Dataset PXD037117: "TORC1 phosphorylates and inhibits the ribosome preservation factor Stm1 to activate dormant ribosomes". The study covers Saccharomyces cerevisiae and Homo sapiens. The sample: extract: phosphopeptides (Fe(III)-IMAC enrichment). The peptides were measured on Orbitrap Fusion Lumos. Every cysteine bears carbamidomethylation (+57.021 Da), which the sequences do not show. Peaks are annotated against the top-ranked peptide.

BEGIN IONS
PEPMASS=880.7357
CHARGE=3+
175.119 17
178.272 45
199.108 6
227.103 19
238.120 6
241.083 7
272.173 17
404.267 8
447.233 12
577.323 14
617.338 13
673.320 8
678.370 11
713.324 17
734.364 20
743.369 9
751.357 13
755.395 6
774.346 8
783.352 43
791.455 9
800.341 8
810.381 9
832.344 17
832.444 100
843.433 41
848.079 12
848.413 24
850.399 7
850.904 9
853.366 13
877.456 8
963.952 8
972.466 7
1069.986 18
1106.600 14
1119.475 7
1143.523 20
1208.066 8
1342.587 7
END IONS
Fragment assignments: -
Peptide call: no peptide assigned